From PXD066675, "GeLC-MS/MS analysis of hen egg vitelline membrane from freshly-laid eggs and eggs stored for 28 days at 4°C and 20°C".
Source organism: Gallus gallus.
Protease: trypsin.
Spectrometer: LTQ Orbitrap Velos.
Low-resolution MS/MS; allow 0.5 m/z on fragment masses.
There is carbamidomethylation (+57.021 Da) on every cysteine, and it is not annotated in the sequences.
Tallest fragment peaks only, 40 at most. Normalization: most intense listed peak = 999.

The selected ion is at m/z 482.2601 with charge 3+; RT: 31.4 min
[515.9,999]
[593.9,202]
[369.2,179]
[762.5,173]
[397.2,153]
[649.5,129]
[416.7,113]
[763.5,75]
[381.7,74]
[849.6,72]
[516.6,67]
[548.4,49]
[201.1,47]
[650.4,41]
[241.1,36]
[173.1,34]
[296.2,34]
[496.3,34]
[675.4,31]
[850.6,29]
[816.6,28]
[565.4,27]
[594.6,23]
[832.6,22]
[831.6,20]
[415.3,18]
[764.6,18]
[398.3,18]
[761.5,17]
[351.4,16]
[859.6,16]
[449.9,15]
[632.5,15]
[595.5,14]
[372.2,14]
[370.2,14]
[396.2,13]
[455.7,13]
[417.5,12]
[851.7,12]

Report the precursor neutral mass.
M = (m/z − 1.00728) × 3 = 1443.758 Da.

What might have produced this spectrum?
EEGVVVAEESIRK
P(correct): 99%

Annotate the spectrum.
[(832.6, "y7"), (416.7, "y7++"), (515.9, "y9++"), (565.4, "y10++"), (593.9, "y11++"), (649.5, "y12-H2O++"), (241.1, "b2-H2O"), (397.2, "b4-H2O"), (496.3, "b5-H2O")]

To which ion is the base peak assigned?
For m/z 515.9, the assignment is y9++: the last 9 residues (VVAEESIRK), charge 2+.

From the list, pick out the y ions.
y7, y9, y10 and y11.

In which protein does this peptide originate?
Ig-like domain-containing protein (A0A8V0XEJ5), residues 204 to 216.

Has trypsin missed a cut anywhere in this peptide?
The enzyme failed to cut after R12, giving a count of 1.